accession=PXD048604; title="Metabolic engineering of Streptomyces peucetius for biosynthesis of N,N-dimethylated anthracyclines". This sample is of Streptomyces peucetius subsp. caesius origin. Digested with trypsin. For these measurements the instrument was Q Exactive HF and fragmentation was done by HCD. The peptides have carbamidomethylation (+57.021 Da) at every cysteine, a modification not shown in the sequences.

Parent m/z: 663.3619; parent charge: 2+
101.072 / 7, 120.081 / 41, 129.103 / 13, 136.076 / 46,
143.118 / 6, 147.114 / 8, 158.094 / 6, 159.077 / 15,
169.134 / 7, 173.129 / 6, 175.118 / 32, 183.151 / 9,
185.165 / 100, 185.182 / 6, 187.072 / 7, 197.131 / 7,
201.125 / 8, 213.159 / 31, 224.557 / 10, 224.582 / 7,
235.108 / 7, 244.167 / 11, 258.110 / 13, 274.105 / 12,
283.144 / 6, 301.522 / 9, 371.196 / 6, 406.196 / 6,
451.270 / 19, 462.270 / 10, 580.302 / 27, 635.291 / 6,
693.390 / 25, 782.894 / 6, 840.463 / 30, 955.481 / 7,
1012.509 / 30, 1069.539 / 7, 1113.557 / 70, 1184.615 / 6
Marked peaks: Imm-F = 120.081, Imm-Y = 136.076, y1-NH3 = 158.094, int. TG = 159.077, int. VT-CO = 173.129, y1 = 175.118, a2 = 185.165, int. VT = 201.125, b2 = 213.159, int. TGD = 274.105, int. LEY = 406.196, y3 = 451.270, y4 = 580.302, y5 = 693.390, y6 = 840.463, y7 = 955.481, y8 = 1012.509, y9 = 1113.557
What it could be:
- LVTGDFLEYLR (99%)
PTMs: none; Chemical formula: C62H96N14O18; Precursor mass error: +4.9 ppm; Explained intensity: 75%; Bonds covered: 8 of 10; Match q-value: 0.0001